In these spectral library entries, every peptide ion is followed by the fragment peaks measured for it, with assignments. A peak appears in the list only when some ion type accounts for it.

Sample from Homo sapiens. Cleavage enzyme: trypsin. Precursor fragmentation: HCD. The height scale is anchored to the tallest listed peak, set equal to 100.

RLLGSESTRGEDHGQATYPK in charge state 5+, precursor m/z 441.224
110.072	12	Imm-H
112.087	4	Imm-R-NH3
129.103	12	y1-H2O
130.086	4	y1-NH3
136.076	25	Imm-Y
147.113	11	y1
186.088	2	GQ internal
189.088	4	ST internal
192.142	2	b3^2
217.082	4	SE internal
226.155	14	y2-H2O
242.198	28	a2
244.166	47	y2
270.193	100	b2
355.282	13	a3
383.277	21	b3
407.230	8	y3
437.824	5	prec-NH3^5
499.336	2	a5
508.278	3	y4
508.746	4	y9^2
509.323	9	b5-H2O
516.248	32	y14^3
527.333	11	b5
541.935	5	b15^3
559.262	18	y15^3
559.597	20	y15^3 M+1
579.318	9	y5
588.272	14	y16^3
607.279	29	y17^3
642.319	7	b12-H2O^2
764.397	13	y7
Est. probability: 99%

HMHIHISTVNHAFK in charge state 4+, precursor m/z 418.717
110.072	100	Imm-H
120.081	5	Imm-F
129.102	19	y1-H2O
130.086	15	y1-NH3
147.113	16	y1
161.092	2	ST-CO internal
173.128	5	IS-CO internal
189.087	3	ST internal
201.123	5	IS internal
209.103	4	HA internal
223.155	10	HI-CO internal
241.111	2	a2
251.150	5	HI internal
251.642	6	y4^2
269.107	12	b2
294.181	8	y2
323.145	2	NHA internal
328.658	25	b5^2
365.218	13	y3
382.190	1	MHI internal
385.199	5	b6^2
388.155	16	b3-H2O
388.208	1	HIH internal
399.716	1	y7-H2O^2
406.165	12	b3
414.213	2	prec-H2O^4
414.461	10	prec-NH3^4
414.712	10	prec-NH3^4 M+1
428.715	8	b7^2
436.552	12	b11^3
443.232	2	y8-H2O^2
452.236	9	y8^2
460.230	4	b12^3
468.589	1	y12^3
470.234	14	b8-H2O^2
479.239	5	b8^2
491.255	4	a4
502.276	6	y4
508.779	1	y9^2
519.249	10	b4
528.774	2	b9^2
577.308	2	y10^2
585.795	14	b10^2
616.320	9	y5
654.324	1	b11^2
656.309	9	b5
715.387	5	y6
769.392	2	b6
816.435	5	y7
886.440	2	y8-NH3
903.468	11	y8
Est. probability: 90%

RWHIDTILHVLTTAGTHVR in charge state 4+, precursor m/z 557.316
110.072	48	Imm-H
175.121	12	y1
185.166	5	VL-CO internal
206.128	13	y3^2
209.142	5	HV-CO internal
213.162	5	VL internal
215.140	4	TI internal
237.138	9	HV internal
240.629	10	b3^2
251.152	5	HI internal
256.652	6	y4^2
274.189	11	y2
285.163	19	y5^2
297.171	6	b4^2
320.682	15	y6^2
354.685	29	b5^2
362.202	4	y7-H2O^2
371.206	22	y7^2
391.552	44	b9^3
396.205	12	b6-H2O^2
397.893	17	y11^3
405.208	20	b6^2
411.250	21	y3
421.730	10	y8^2
424.576	43	b10^3
435.591	4	y12^3
452.747	9	b7-H2O^2
461.753	25	b7^2
462.267	44	b11^3
469.269	4	y9-H2O^2
478.274	19	y9^2
480.248	39	b3
495.955	11	b12^3
496.286	19	b12^3 M+1
506.965	18	y14^3
509.290	4	b8-H2O^2
512.297	14	y4
518.298	25	b8^2
527.806	15	y10^2
552.815	88	prec-H2O^4
553.064	100	prec-NH3^4
553.315	92	b14^3
569.320	79	y5
583.009	4	y16^3
586.824	83	b9^2
596.337	35	y11^2
636.360	41	b10^2
640.358	47	y6
652.879	17	y12^2
692.897	19	b11^2
708.366	20	b5
723.404	5	y7-H2O
734.417	6	b12-H2O^2
741.404	38	y7
759.942	6	y14^2
784.942	16	b13-H2O^2
809.410	10	b6
817.469	19	y15^2
820.459	5	b14-H2O^2
842.455	78	y8
857.980	6	b15^2
894.498	4	a7
922.497	14	b7
955.544	36	y9
1035.585	30	b8
1054.606	5	y10
Est. probability: 99%